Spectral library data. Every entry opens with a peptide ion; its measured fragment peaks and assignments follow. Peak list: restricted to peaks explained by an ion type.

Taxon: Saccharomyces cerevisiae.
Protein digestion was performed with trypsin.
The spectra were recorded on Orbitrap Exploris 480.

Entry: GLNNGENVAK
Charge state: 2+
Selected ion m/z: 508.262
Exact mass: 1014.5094
Mass;norm. int.;Ion
102.055;2.3;Imm-E
129.102;13.0;y1-18
130.087;7.0;y1-17
143.118;100.0;a2
147.113;18.1;y1
171.113;19.1;b2
172.072;2.0;int(NG)
214.120;2.6;int(NV)
218.150;22.9;y2
228.134;4.5;int(LN)
229.094;5.9;int(NN)
244.092;2.4;int(EN)
285.158;4.2;b3
301.113;4.6;int(NGE)
317.220;5.5;y3
414.700;3.4;y8-17^2
431.259;11.1;y4
560.302;6.9;y5
617.323;29.7;y6
714.346;7.1;y7-17
731.366;25.0;y7
828.383;19.8;y8-17
845.410;36.6;y8
Assignment confidence: 99%

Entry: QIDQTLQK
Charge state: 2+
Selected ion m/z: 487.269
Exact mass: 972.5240
Mass;norm. int.;Ion
101.071;39.2;a1
129.102;45.7;y1-18
130.086;28.5;y1-17
147.113;44.4;y1
187.144;11.2;int(TL-28)
197.128;100.0;int(TL-18)
214.155;44.6;a2
215.141;6.2;int(TL)
224.139;9.2;b2-18
225.123;17.7;b2-17
242.151;9.3;b2
244.093;23.1;int(DQ)
257.161;22.5;y2-18
258.145;41.4;y2-17
275.172;27.2;y2
327.131;10.7;int(DQT-18)
339.165;10.1;b3-18
340.148;8.8;b3-17
345.140;10.1;int(DQT)
357.178;6.8;b3
388.255;15.0;y3
467.227;7.7;b4-18
478.264;66.2;precursor-18^2
489.303;35.6;y4
568.273;26.7;b5-18
569.255;10.6;b5-17
600.335;24.6;y5-17
617.362;16.2;y5
681.358;19.3;b6-18
715.362;19.7;y6-17
732.388;78.5;y6
809.407;11.5;b7-18
Assignment confidence: 99%

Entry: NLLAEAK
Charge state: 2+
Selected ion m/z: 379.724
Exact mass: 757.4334
Mass;norm. int.;Ion
101.107;1.0;Imm-K
102.055;1.7;Imm-E
129.102;15.8;y1-18
130.086;6.7;y1-17
147.113;16.5;y1
157.133;4.8;int(LA-28)
185.128;13.1;int(LA)
199.180;4.5;int(LL-28)
200.139;100.0;a2
201.087;8.1;int(AE)
201.122;1.5;y2-17
211.107;2.0;b2-17
218.150;50.1;y2
227.174;1.9;int(LL)
228.134;15.2;b2
266.160;2.8;y5^2
272.124;5.0;int(AEA)
298.214;1.0;int(LLA)
314.171;13.6;int(LAE)
323.211;1.0;b3-18
329.182;17.0;y3-18
341.218;4.6;b3
347.192;13.6;y3
371.212;1.2;precursor-17^2
385.207;4.6;int(LAEA)
400.219;2.0;y4-18
418.229;57.5;y4
513.303;1.7;y5-18
531.313;75.0;y5
541.296;1.8;b5
644.398;8.8;y6
Assignment confidence: 99%

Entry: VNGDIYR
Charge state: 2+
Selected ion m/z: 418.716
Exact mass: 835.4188
Mass;norm. int.;Ion
136.076;14.3;Imm-Y
175.118;43.0;y1
197.092;18.8;b2-17
214.118;11.3;b2
321.158;11.6;y2-17
338.184;17.1;y2
451.269;48.3;y3
623.311;72.0;y5
720.329;48.3;y6-17
737.356;100.0;y6
Assignment confidence: 99%

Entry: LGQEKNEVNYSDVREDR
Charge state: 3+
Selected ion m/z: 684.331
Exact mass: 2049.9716
Mass;norm. int.;Ion
101.071;29.0;Imm-Q
175.119;29.5;y1
290.144;15.6;y2
299.171;17.4;b3
315.129;6.3;int(GQE)
337.683;65.6;y5^2
391.196;7.4;b7-18^2
428.211;6.2;b4
577.261;17.3;y9^2
626.802;26.9;y10^2
646.637;74.6;y16^3
674.364;8.9;y5
678.324;19.8;precursor-18^3
691.324;36.0;y11^2
739.826;15.5;y12-17^2
748.343;100.0;y12^2
803.880;9.5;y13-17^2
812.387;78.4;y13^2
867.901;8.9;y14-18^2
876.409;6.1;y7
876.913;58.0;y14^2
938.945;7.3;b16^2
940.941;6.5;y15^2
969.445;22.8;y16^2
1136.483;8.2;y9-17
Assignment confidence: 99%